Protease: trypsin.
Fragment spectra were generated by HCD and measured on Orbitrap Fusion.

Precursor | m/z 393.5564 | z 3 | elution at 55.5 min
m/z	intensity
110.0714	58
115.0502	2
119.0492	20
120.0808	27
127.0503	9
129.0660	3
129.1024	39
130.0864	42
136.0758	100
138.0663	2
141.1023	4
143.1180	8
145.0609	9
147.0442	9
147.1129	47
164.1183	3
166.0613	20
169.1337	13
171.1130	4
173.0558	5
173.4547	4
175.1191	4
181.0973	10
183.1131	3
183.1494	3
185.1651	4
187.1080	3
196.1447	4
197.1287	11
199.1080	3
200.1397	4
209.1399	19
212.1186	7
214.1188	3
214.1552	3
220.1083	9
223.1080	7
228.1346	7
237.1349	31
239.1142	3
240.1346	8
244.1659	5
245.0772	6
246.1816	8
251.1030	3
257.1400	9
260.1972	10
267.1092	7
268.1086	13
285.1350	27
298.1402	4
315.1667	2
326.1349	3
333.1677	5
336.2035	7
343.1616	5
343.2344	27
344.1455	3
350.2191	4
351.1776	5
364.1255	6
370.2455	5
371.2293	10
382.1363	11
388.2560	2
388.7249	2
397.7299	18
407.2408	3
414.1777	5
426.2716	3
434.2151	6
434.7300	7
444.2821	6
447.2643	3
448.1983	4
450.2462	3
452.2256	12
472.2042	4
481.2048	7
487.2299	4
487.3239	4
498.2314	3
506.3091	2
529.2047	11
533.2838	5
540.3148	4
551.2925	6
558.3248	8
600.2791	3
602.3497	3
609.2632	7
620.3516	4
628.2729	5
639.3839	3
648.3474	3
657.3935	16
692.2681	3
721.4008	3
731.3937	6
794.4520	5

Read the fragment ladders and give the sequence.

The precursor m/z of 393.5564 at charge 3+ translates to a neutral mass of 1177.647 Da.

y ions, from the C-terminus, starting at water plus a proton (19.018):
y1 147.1129: +128.0951 = K
y2 246.1816: +99.0687 = V
y3 343.2344: +97.0528 = P
y4 444.2821: +101.0477 = T
y5 558.3248: +114.0427 = N
y6 657.3935: +99.0687 = V
y7 794.4520: +137.0585 = H
End of the y ladder to MH+: 384.20 = an unassigned stretch

Sequence with mass gaps: [384.20]HVNTPVK.

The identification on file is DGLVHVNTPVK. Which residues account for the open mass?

DGLV weighs 384.201, for the gap of 384.20.
Whole peptide: calculated 1177.646 Da, measured 1177.647.

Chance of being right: 99%
Fragment annotation: y1 (147.11), y2 (246.18), y3 (343.23), y4 (444.28), y5 (558.32), y6 (657.39), y7 (794.45), y7^2 (397.73), y8^2 (447.26), b2 (173.06), y1-H2O (129.10), y1-NH3 (130.09), y4-H2O (426.27), y5-H2O (540.31), y6-H2O (639.38), y7-H2O^2 (388.72), a2 (145.06), int VNT (315.17), int VHV (336.20), int LVH (350.22), int HVN (351.18), int GLVH (407.24), int VHVN (450.25), int HVNT (452.23), immonium H (110.07)